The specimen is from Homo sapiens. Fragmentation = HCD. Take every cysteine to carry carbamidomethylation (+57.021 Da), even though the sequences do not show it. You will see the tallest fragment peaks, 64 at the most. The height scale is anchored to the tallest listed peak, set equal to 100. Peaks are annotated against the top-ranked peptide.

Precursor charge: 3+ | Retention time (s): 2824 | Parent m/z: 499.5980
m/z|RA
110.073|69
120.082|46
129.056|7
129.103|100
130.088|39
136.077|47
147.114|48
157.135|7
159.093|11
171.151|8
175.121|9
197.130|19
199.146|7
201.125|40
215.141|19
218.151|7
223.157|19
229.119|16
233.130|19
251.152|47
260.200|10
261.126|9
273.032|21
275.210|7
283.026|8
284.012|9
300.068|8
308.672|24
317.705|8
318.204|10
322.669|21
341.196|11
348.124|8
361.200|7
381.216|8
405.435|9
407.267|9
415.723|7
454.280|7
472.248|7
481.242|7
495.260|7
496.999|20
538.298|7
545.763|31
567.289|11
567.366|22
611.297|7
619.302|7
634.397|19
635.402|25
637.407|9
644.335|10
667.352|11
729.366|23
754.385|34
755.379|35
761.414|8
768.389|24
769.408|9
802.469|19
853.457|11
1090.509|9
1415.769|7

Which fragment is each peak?
y1 +K	147.114
y2 +L	260.200
y3 +F	407.267
y5 +ME	667.352
y6 +S	754.385
y7 +V	853.457
b2 +HL	251.152
b5 +QQH	644.335
b5^2	322.669
b7^2 +VS	415.723
b8^2 +M	481.242
b9 +E	1090.509
b9^2	545.763
b10^2 +F	619.302
y1-18	129.103
y1-17	130.088
b3-18	361.200
a2	223.157
int SME	348.124
imm H	110.073
imm F	120.082

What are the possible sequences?
HLQQHVSMEFLK (confident)

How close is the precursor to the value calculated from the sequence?
Calculation gives m/z 499.5941, hence an error of +7.7 ppm.

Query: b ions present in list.
b2, b5, b7, b8, b9 and b10.